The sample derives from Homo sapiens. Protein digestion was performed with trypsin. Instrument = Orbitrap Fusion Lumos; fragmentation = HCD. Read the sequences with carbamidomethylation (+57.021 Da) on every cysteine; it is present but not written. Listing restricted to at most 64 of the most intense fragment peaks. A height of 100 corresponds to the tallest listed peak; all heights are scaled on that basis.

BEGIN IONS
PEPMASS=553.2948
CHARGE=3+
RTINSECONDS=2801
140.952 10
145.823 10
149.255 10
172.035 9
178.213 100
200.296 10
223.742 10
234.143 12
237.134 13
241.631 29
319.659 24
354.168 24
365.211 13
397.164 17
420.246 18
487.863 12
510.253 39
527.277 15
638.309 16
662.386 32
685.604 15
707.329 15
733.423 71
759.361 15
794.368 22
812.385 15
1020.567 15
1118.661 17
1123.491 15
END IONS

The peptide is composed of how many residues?
Residues: 14.

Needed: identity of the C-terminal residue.
K, that is, lysine.

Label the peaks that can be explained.
- 234.143: y2+ +SK
- 420.246: y4+ +VS
- 662.386: y5+ +K(+114.04)
- 733.423: y6+ +A
- 1020.567: y9+ +SSL
- 237.134: b2+ +HV
- 397.164: b3+ +C
- 510.253: b4+ +I
- 638.309: b5+ +Q
- 319.659: b5++
- 812.385: b7+ +SS
- 707.329: b6-H2O+
- 354.168: b6-H2O++
- 794.368: b7-H2O+

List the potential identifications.
  HVCIQSSLAK(+114.04)VSSK (99%)

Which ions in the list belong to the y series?
y2, y4, y5, y6 and y9.